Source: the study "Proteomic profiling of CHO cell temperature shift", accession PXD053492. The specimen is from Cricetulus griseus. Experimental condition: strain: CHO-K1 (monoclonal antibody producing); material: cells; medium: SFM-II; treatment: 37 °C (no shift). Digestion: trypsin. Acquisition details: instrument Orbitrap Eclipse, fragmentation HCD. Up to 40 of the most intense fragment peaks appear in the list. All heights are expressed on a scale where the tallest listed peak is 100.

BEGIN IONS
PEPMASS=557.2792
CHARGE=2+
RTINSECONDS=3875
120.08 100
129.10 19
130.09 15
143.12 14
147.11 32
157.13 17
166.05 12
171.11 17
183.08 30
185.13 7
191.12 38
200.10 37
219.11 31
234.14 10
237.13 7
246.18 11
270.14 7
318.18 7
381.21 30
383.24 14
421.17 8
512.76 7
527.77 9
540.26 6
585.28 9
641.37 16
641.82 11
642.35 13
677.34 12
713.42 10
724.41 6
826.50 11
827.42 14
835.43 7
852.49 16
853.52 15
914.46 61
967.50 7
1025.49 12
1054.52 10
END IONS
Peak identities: 147.11 (y1), 234.14 (y2), 381.21 (y3), 641.37 (y5), 914.46 (y8), 200.10 (b2), 129.10 (y1-H2O), 130.09 (y1-NH3), 1025.49 (y9-NH3), 512.76 (y9-H2O(2+)), 183.08 (b2-NH3), 421.17 (int. SGEF), 120.08 (imm F)
Assignment: AQSGEFIFSK
Match confidence: very strong
Mods: none
Theoretical neutral mass: 1112.5502 Da
Error: -5.7 ppm
Share of listed intensity explained: 53%
Bonds covered: 5 of 9
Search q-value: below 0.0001
Stretches of unproven order: A1-Q2, S3-E5, F6-I7
Likely interfering peptide: FAVALDSDQNNIHVK/3 at m/z 557.62, with 219.11 (b2), 246.18 (y2), 318.18 (b3), 383.24 (y3), 724.41 (y6), 967.50 (y8), 1054.52 (y9)